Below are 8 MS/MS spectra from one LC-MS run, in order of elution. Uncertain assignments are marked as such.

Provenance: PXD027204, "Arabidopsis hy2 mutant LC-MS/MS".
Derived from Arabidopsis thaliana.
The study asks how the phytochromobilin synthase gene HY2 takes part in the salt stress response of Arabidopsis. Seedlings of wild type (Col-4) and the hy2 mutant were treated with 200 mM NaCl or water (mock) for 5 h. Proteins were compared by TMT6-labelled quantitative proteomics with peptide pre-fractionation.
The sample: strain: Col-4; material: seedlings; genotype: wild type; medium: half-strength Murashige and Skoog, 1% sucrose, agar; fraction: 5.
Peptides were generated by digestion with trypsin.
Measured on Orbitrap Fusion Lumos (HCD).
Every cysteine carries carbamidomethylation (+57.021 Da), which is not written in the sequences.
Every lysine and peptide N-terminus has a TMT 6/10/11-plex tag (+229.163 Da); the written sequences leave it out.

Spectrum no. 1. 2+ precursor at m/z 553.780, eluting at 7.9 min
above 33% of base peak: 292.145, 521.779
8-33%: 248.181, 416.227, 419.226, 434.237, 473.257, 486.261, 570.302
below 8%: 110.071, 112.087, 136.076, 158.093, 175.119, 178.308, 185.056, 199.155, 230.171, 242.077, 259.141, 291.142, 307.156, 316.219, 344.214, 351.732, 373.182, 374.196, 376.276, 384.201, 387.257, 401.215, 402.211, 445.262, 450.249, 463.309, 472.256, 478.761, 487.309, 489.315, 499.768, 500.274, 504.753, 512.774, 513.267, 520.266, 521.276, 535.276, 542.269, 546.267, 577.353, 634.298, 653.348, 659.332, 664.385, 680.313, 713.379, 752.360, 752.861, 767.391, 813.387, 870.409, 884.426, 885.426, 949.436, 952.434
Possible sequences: {"NEPM[+15.9949]NTR": "unlikely"}
Marked peaks:
521.779  precursor-CH4SO(2+)
473.257  b2
570.302  b3
230.171  tag ion
175.119  y1
445.262  a2
344.214  b1
767.391  b5-CH4SO
653.348  b4-CH4SO
259.141  y2-NH3
316.219  a1
158.093  y1-NH3
112.087  R-NH3 immonium
373.182  y3-NH3
634.298  y5

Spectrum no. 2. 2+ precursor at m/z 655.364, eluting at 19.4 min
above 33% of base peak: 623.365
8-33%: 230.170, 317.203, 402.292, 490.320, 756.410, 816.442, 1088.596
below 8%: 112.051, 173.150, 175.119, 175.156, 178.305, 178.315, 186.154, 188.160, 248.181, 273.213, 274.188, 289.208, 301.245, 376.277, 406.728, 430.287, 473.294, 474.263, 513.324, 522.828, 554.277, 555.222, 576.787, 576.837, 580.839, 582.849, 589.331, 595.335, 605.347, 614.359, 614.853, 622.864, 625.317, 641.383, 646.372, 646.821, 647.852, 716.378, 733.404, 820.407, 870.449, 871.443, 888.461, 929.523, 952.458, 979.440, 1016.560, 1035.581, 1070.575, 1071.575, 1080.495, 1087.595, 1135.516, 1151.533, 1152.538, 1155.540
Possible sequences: {"SIM[+15.9949]QDNK": "probable"}
Intensity explained: 63% | Backbone bonds with an ion: 6 of 6
Marked peaks:
623.365  precursor-CH4SO(2+)
230.170  tag ion
490.320  y2
402.292  a2
317.203  b1
816.442  y5-CH4SO
756.410  b5-CH4SO
430.287  b2
376.277  y1
733.404  y4
605.347  y3
929.523  y6-CH4SO
289.208  a1
513.324  b3-CH4SO
716.378  y4-NH3
641.383  b4-CH4SO
870.449  b6-CH4SO
820.407  b5
473.294  y2-NH3

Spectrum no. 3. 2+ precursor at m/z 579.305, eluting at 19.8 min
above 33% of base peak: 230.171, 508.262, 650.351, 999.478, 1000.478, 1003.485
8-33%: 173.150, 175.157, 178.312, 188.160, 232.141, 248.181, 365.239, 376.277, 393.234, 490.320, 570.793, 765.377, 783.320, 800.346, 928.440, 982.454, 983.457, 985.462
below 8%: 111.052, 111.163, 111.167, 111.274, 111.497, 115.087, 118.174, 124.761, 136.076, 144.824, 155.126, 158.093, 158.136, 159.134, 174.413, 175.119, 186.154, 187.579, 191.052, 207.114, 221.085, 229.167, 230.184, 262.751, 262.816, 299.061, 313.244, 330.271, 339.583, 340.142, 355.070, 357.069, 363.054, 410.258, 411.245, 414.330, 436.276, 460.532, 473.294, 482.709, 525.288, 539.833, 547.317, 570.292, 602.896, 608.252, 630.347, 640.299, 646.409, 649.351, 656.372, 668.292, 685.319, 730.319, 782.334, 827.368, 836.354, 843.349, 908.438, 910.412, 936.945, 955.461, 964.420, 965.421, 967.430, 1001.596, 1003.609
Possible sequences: unassigned

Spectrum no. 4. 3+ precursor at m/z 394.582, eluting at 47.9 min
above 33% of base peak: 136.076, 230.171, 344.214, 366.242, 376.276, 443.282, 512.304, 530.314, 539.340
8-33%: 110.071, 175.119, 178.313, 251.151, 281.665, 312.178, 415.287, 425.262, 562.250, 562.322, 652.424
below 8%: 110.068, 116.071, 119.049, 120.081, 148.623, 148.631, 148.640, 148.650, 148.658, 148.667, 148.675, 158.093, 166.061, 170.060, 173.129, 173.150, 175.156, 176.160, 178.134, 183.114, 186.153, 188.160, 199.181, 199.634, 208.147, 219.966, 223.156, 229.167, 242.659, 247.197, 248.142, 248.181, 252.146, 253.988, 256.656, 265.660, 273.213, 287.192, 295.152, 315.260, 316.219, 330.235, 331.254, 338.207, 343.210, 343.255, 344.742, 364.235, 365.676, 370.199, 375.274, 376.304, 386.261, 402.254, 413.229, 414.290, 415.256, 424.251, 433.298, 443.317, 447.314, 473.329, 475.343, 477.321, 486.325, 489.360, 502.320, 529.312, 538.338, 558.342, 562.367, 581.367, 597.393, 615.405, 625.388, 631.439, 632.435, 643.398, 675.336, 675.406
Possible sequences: {"TAGALYK": "unlikely"}
Marked peaks:
230.171  tag ion
376.276  y1
136.076  Y immonium
539.340  y2
530.314  b4
512.304  b4-H2O
652.424  y3
643.398  b5
502.320  a4
625.388  b5-H2O
615.405  a5
402.254  b2

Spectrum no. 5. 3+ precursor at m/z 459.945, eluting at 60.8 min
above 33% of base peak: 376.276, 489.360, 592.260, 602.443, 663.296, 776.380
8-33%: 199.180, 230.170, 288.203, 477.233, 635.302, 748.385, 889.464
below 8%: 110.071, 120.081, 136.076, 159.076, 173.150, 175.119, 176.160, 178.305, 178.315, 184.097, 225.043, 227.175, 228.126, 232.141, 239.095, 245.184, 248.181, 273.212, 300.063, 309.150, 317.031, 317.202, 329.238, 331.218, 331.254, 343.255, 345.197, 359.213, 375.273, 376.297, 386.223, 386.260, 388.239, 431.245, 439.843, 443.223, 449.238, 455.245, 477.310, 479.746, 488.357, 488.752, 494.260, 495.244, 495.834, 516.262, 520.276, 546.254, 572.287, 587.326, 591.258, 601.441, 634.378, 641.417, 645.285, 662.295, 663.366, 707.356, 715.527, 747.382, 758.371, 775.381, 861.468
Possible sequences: {"EGCSLLLK": "likely"}
Marked peaks:
489.360  y2
663.296  b4
376.276  y1
776.380  b5
602.443  y3
230.170  tag ion
748.385  a5
635.302  a4
199.180  int LL-CO
889.464  b6
715.527  y4
388.239  a2
861.468  a6
227.175  int LL
359.213  b1
245.184  y2(2+)
331.218  a1
758.371  b5-H2O
645.285  b4-H2O

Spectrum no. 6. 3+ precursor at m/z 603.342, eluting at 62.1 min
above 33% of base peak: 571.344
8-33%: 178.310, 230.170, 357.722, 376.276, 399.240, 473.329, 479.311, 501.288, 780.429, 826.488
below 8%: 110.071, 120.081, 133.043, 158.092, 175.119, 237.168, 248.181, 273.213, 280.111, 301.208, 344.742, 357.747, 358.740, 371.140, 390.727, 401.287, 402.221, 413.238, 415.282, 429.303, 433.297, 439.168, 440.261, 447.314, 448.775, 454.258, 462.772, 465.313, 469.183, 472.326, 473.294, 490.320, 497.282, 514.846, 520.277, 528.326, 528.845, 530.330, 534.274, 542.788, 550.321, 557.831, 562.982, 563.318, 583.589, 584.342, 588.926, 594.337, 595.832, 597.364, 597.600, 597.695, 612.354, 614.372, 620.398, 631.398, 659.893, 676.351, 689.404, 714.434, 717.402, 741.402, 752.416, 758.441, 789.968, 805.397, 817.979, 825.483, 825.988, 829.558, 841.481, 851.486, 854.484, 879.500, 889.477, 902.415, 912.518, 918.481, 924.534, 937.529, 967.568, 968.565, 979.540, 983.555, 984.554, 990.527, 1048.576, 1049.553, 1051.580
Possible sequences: unknown

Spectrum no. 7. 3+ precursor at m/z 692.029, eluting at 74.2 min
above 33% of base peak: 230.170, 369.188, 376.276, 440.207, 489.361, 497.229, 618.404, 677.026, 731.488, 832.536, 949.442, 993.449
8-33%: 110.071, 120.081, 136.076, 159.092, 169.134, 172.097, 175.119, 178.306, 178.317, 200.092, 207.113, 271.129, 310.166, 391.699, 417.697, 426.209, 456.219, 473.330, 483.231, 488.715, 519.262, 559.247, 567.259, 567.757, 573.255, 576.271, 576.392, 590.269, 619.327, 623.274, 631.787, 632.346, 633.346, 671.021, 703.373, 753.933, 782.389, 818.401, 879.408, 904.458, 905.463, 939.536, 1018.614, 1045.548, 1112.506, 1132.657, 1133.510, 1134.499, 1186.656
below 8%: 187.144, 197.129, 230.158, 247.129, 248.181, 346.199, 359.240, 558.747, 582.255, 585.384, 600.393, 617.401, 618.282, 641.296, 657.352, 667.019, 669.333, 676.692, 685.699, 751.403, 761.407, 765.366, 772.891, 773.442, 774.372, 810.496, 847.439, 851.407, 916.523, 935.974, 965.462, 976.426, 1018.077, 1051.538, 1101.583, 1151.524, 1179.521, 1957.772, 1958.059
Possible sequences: unknown

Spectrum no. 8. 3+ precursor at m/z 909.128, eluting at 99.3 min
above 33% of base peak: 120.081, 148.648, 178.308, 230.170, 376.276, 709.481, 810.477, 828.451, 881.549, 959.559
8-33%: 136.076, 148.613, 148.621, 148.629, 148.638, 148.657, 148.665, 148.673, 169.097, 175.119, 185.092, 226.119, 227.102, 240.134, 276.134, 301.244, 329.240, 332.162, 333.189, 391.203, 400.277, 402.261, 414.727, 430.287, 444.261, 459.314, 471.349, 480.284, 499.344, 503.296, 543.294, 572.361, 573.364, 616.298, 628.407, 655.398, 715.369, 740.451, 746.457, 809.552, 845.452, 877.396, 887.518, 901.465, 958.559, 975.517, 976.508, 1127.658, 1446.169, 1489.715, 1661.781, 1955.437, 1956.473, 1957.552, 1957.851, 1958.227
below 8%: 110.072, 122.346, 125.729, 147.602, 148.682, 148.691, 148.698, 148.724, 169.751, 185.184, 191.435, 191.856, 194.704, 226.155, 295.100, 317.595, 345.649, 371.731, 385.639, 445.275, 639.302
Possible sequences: no reliable match